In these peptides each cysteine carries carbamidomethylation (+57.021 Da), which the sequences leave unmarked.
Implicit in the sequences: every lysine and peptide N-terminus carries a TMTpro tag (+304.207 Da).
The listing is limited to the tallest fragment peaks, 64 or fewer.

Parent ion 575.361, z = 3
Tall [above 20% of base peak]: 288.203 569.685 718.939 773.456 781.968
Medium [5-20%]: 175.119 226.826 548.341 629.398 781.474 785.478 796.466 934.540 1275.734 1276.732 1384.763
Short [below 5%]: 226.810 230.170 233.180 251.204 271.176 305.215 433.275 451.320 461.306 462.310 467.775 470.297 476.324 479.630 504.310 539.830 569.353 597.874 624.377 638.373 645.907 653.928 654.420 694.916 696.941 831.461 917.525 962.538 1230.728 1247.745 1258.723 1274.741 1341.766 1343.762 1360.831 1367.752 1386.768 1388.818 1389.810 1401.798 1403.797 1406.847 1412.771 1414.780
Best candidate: KRSDVIEIR - 99%
PTMs: only the fixed ones | Formula: C63[13C]14H136N18[15N]4O21 | Monoisotopic mass: 1723.0601 Da | Intensity explained: 38% | Bonds covered: 6 of 8 | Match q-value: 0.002 | Precursor neutral mass: 1723.061 Da
Identified fragments: {"175.12": "y1", "288.20": "y2", "629.40": "y5", "831.46": "y7", "548.34": "b4²⁺", "597.87": "b5²⁺", "654.42": "b6²⁺", "718.94": "b7²⁺", "271.18": "y2-NH3", "539.83": "b4-NH3²⁺", "645.91": "b6-NH3²⁺", "569.35": "p-H2O³⁺", "569.69": "p-NH3³⁺", "305.22": "tag ion"}

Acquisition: The enzyme used for digestion was trypsin. These spectra were measured on Orbitrap Fusion Lumos.